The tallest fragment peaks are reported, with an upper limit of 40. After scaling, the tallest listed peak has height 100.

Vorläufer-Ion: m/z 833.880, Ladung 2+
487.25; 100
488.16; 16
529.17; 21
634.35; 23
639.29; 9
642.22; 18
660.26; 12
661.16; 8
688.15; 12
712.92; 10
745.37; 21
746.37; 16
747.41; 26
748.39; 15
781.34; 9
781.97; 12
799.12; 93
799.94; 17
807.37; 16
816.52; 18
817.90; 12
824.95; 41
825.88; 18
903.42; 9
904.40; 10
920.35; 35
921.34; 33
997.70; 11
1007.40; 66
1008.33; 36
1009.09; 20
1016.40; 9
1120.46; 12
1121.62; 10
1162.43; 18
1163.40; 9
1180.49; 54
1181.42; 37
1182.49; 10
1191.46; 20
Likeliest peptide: SMAGEAISGDNFPGGTR
P(correct): 0.99
Chemical formula: C68H107N21O26S; Intensity explained: 62%; Bond coverage: 7 of 16
Marked peaks:
487.25: y5+
634.35: y6+
748.39: y7+
920.35: y9+
1007.40: y10+
1120.46: y11+
1191.46: y12+
660.26: b7+
747.41: b8+
1180.49: b12+
903.42: y9-NH3+
529.17: b6-H2O+
642.22: b7-H2O+
1016.40: b11-NH3+
1162.43: b12-H2O+
824.95: p-H2O++
488.16: y5+ M+1
1008.33: y10+ M+1
1121.62: y11+ M+1
1163.40: b12-H2O+ M+1
1181.42: b12+ M+1

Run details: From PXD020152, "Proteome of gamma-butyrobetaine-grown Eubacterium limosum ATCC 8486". The biological source of the sample is Eubacterium limosum. Conditions of this sample: strain: ATCC 8486; genome: CP019962.1; material: cells; treatment: gamma-butyrobetaine as growth substrate; dose: 50 mM; medium: defined anaerobic low salt medium. The digestion used trypsin. Instrument = Orbitrap Fusion. Low-resolution MS/MS; allow 0.5 m/z on fragment masses.